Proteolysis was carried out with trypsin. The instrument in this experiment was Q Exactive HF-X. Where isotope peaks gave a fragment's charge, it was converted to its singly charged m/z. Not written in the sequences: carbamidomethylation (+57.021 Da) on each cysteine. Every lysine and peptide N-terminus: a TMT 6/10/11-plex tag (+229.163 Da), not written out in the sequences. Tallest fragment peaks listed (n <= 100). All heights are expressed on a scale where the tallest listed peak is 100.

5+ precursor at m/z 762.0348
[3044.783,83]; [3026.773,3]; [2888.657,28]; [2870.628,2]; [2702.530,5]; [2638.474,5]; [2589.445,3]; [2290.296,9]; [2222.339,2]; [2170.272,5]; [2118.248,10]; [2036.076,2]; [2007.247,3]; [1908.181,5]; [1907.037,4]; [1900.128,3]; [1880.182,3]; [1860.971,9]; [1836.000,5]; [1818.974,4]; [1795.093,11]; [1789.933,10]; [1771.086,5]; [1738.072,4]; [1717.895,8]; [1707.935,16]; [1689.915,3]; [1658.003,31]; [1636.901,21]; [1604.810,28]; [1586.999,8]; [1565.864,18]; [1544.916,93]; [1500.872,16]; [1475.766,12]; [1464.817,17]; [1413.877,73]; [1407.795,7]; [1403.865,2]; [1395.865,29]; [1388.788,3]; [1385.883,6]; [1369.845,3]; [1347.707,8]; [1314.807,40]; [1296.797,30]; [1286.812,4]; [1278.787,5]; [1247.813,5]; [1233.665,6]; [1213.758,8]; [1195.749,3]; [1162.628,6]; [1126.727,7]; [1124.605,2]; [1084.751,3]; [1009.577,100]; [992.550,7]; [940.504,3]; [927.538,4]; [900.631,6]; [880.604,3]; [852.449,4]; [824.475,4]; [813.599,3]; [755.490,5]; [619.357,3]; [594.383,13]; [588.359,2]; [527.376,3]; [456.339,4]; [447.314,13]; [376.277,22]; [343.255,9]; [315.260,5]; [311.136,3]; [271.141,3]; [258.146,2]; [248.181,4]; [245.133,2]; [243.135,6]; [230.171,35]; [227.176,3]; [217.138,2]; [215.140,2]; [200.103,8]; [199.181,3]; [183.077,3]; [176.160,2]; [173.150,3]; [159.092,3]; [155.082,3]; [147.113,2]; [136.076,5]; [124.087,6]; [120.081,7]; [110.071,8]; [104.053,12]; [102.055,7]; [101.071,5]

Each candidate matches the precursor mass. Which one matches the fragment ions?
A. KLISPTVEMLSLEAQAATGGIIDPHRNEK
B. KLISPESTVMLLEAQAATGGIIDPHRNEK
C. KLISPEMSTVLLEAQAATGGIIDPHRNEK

Candidate B. Number of matched b and y ions: 18 for A, 23 for B and 20 for C.

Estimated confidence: very high
Marked peaks: immonium Q = 101.071, immonium E = 102.055, immonium M = 104.053, immonium H = 110.071, internal LI-CO = 199.181, internal AQ = 200.103, internal LE-CO = 215.140, internal ML-CO = 217.138, internal LI = 227.176, intact tag = 230.171, internal LE = 243.135, internal ML = 245.133, internal AQA = 271.141, y1 = 376.277, y3 = 619.357, b3 = 813.599, b4 = 900.631, y6-NH3 = 992.550, y6 = 1009.577, y7 = 1124.605, b6 = 1126.727, b7-H2O = 1195.749, b7 = 1213.758, a8 = 1286.812, b8-H2O = 1296.797, b8 = 1314.807, a9 = 1385.883, b9-H2O = 1395.865, y10 = 1407.795, b9 = 1413.877, y11 = 1464.817, b10 = 1544.916, y12 = 1565.864, y13 = 1636.901, b11 = 1658.003, y14-H2O = 1689.915, y14 = 1707.935, b12 = 1771.086, y15-NH3 = 1818.974, y15 = 1836.000, b13 = 1900.128, y16 = 1907.037, y17 = 2036.076, b16 = 2170.272